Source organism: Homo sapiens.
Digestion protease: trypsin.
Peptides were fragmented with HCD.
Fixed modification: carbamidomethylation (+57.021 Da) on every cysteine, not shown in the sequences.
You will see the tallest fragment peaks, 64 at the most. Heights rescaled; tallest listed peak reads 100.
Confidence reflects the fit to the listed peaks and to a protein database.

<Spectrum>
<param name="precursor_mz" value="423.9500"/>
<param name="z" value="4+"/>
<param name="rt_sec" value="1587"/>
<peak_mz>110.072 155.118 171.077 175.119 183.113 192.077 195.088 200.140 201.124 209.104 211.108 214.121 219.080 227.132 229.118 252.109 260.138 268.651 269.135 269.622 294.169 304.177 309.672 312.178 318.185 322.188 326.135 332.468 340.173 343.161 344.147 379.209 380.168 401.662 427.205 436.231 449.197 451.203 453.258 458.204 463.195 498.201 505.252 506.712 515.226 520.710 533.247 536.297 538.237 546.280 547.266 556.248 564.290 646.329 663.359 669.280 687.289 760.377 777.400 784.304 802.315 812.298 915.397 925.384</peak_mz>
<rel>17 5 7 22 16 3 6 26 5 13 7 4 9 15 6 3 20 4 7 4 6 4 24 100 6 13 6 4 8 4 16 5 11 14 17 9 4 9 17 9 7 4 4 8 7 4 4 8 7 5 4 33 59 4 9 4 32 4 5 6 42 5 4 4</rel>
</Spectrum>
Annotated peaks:
312.178 y2
564.290 b6
802.315 y6
556.248 y4
687.289 y5
175.119 y1
110.072 imm(H)
427.205 y3
344.147 y5(2+)
401.662 y6(2+)
322.188 b3
209.104 int AH
380.168 int HGGQ
458.204 y7(2+)
663.359 b7
436.231 b5
536.297 a6
506.712 y8-NH3(2+)
538.237 y4-H2O
515.226 y8(2+)
784.304 y6-H2O
229.118 int LD
195.088 int HG
294.169 y2-H2O
201.124 int LD-CO
546.280 b6-H2O
777.400 b8
379.209 b4
269.622 y4-H2O(2+)
669.280 y5-H2O
646.329 b7-NH3
304.177 b3-H2O
547.266 b6-NH3
915.397 y7
343.161 int NLD
760.377 b8-NH3
449.197 y7-H2O(2+)
252.109 int HGG
Proposed peptide: LAHGGQVNLDMEDHR picked at isotope +1 (confidence 70%); alternatively LAHGGQVN(deam)LDMEDHR (confidence 20%)
From protein: NSFL1 cofactor p47 (NSFL1C, Q9UNZ2)
Taxon: Homo sapiens